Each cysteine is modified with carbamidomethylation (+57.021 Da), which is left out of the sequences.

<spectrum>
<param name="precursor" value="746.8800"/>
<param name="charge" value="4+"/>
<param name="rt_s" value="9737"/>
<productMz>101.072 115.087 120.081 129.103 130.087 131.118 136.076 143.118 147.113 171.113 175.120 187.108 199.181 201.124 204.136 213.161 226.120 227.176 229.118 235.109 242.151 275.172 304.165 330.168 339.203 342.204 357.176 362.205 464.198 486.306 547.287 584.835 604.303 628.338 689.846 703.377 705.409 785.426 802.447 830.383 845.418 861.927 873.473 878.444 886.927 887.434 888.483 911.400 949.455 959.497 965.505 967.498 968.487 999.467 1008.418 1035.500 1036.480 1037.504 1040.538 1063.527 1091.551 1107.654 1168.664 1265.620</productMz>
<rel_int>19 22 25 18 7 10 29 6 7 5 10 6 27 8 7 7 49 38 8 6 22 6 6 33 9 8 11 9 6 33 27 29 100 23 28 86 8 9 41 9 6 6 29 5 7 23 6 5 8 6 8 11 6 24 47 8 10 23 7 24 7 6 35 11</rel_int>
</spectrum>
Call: LQDAFSSIGQSCHLDLPQIAVVGGQSAGK with an M+1 precursor
P(correct): 90%
Other contenders: none
Modifications: only the fixed ones
Formula: C128H207N37O43S
Observed mass: 2983.491 Da (M+1 peak)
Peaks accounted for:
imm. Q: 101.072
imm. F: 120.081
y1-H2O: 129.103
y1-NH3: 130.087
y1: 147.113
y2-NH3: 187.108
y2: 204.136
b2: 242.151
y3: 275.172
int. LPQ: 339.203
int. LDL: 342.204
b3: 357.176
y4: 362.205
y6: 547.287
y7: 604.303
y8: 703.377
y9-NH3: 785.426
y9: 802.447
b15^2+: 830.383
b8-NH3: 845.418
y10: 873.473
b16^2+: 886.927
b16^2+ isotope: 887.434
b18^2+: 999.467
b20^2+: 1091.551

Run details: Sample organism: Homo sapiens. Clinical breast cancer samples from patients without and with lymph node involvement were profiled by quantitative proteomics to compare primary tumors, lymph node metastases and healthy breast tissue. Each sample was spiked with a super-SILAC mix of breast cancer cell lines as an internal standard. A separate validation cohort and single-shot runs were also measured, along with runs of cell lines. Sample conditions: strain: MCF7; material: cell line. Proteolysis was carried out with trypsin. Tandem mass spectra were obtained by HCD.